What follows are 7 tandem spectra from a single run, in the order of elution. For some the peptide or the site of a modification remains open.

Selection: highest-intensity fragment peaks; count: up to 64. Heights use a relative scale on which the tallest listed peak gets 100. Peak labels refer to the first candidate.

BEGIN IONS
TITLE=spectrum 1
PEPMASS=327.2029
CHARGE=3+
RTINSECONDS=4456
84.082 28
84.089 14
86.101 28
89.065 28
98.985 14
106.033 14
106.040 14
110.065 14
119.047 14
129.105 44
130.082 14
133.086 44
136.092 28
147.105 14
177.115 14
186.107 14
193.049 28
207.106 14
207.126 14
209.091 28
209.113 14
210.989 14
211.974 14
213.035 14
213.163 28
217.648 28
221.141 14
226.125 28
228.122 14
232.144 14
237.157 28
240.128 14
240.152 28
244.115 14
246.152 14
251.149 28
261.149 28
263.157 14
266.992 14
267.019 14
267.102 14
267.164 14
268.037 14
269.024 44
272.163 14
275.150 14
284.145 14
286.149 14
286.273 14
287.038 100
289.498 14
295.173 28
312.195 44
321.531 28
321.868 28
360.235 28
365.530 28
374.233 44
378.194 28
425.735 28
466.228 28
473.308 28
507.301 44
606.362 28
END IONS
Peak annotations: no ion series assigned
Likeliest peptide: no peptide assigned
Precursor neutral mass: 978.587 Da

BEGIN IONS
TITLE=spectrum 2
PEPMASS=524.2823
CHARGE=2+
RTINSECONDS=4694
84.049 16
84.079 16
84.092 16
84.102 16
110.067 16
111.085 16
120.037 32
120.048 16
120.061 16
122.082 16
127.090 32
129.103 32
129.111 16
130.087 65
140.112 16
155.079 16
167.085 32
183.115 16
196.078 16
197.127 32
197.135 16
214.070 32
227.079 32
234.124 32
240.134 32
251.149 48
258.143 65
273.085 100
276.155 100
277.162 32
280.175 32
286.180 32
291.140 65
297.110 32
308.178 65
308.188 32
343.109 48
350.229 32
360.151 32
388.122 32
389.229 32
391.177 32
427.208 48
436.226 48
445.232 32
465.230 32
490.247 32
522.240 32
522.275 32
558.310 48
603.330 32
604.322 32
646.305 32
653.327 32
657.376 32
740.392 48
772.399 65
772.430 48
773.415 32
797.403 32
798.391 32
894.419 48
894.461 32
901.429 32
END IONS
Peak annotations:
84.079: Imm-K-NH3
129.103: y1-H2O
130.087: y1-NH3
258.143: y2-H2O
276.155: y2
277.162: y2 M+1
280.175: a2
308.178: b2
391.177: y3
427.208: b3-H2O
445.232: b3
490.247: y4
558.310: b4
603.330: y5
657.376: b5
740.392: y6
772.399: b6
773.415: b6 M+1
901.429: b7
Likeliest peptide: LH[+57.0215]HLVDEK, probability 0.35; or LHH[+57.0215]LVDEK, probability 0.25; or [+57.0215]-LHHLVDEK, probability 0.15; or something unlisted, probability 0.25
These differ only in where the modification sits.
Precursor neutral mass: 1046.550 Da

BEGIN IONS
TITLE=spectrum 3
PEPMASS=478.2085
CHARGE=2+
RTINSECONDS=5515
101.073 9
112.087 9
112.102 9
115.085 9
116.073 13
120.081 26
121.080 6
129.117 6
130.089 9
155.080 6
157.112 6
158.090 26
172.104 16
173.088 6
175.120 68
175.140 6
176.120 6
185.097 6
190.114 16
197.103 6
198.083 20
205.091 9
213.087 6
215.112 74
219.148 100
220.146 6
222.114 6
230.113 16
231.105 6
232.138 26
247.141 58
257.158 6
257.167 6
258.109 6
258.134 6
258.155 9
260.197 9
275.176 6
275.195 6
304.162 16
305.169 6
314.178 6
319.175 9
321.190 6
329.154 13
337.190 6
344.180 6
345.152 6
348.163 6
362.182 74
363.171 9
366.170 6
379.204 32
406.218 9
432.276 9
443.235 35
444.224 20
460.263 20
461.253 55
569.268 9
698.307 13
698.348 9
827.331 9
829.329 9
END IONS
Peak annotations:
101.073: a1
130.089: y1-NH3
230.113: a2
257.158: y2-H2O
258.109: b2
258.155: y2-NH3
275.176: y2
406.218: y3
569.268: y4
698.307: y5
827.331: y6
Likeliest peptide: [+57.0215]-AEEYMQK, probability 0.35; or something unlisted, probability 0.65
Precursor neutral mass: 954.402 Da

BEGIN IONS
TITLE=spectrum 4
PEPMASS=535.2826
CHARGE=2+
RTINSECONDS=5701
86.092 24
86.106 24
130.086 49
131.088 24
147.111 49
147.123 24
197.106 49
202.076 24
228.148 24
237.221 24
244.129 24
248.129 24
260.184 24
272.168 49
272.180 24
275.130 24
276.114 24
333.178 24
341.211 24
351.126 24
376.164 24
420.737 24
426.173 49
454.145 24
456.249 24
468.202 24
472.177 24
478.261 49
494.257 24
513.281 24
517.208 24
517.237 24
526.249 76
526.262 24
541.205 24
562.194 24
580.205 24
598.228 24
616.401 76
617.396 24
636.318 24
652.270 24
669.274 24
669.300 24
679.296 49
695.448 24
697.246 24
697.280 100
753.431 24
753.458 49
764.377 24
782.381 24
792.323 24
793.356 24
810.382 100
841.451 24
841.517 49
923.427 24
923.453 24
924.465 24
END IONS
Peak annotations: no ion series assigned
Likeliest peptide: unassigned
Precursor neutral mass: 1068.551 Da

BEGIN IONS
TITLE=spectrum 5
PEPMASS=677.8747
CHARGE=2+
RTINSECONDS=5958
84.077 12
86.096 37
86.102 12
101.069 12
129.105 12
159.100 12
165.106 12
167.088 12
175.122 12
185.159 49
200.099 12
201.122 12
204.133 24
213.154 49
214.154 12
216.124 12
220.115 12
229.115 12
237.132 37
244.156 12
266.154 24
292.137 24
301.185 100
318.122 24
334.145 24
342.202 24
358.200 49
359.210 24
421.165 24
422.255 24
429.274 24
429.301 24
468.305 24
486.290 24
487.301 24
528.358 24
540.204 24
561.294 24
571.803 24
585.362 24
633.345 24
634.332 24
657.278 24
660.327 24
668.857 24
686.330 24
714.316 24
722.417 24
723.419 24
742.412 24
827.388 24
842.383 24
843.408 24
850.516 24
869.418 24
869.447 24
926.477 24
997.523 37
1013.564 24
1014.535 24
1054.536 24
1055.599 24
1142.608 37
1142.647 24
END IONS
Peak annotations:
86.096: Imm-L/I
101.069: Imm-Q
129.105: y1-H2O
185.159: a2
204.133: y2
213.154: b2
214.154: b2 M+1
301.185: y3
342.202: b3
421.165: int EYQ
422.255: int H[+57.0215]VK
429.274: y4
528.358: y5
571.803: y9^2
633.345: b5
668.857: prec-H2O^2
722.417: y6
827.388: b6
850.516: y7
926.477: b7
1013.564: y8
1054.536: b8
1142.608: y9
Likeliest peptide: IVEYQH[+57.0215]VKPGK, probability 0.60; or IVEYQHVK[+57.0215]PGK, probability 0.10; or something unlisted, probability 0.30
These differ only in where the modification sits.
Precursor neutral mass: 1353.735 Da

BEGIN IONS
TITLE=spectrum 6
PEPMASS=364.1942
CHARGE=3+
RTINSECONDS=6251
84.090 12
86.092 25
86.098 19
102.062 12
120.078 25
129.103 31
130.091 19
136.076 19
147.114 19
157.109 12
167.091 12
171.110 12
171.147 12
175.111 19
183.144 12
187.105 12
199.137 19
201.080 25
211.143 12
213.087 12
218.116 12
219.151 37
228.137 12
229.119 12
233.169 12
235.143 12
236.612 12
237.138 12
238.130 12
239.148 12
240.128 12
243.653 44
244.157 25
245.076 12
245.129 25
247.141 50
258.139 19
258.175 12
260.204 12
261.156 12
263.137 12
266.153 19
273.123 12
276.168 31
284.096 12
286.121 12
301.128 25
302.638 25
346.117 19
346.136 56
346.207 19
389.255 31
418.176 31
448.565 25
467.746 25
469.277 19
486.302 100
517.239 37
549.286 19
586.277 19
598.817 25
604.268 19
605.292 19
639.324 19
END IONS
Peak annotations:
129.103: y1-H2O
130.091: y1-NH3
147.114: y1
244.157: y2
266.153: y5^2
Likeliest peptide: TSENKSVTPK, probability 0.25; or [+57.0215]-LDSLSNKEK, probability 0.15; or LDSLSNK[+57.0215]EK, probability 0.15; or something unlisted, probability 0.45
Precursor neutral mass: 1089.561 Da

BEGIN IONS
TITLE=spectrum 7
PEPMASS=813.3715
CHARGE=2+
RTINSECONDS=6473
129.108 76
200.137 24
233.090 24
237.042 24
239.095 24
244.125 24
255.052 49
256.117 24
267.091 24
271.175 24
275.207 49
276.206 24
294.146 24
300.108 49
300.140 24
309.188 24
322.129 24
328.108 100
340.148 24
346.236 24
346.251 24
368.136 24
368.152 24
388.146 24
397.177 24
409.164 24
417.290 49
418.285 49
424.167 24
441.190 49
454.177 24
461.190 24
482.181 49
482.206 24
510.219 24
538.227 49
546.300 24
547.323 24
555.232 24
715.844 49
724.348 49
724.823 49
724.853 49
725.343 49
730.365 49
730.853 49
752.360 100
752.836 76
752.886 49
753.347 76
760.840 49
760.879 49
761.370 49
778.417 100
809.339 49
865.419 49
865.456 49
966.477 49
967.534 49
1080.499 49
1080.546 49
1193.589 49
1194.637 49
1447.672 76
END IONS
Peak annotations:
275.207: y2
300.108: b2-H2O
346.251: y3
417.290: y4
761.370: y7-NH3
778.417: y7
865.456: y8
966.477: y9
1080.546: y10
1193.589: y11
Likeliest peptide: [+57.0215]-MEDLNTSTMEAAKK, probability 0.40; or M[+57.0215]EDLNTSTMEAAKK, probability 0.15; or ME[+57.0215]DLNTSTMEAAKK, probability 0.10; or something unlisted, probability 0.35
These differ only in where the modification sits.
Precursor neutral mass: 1624.728 Da

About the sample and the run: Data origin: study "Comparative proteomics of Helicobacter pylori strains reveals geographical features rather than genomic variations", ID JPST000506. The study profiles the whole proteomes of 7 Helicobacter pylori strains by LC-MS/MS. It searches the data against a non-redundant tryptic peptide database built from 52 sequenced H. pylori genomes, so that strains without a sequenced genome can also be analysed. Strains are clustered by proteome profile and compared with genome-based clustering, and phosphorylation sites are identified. The sample: organism: Helicobacter pylori. Protease used: trypsin.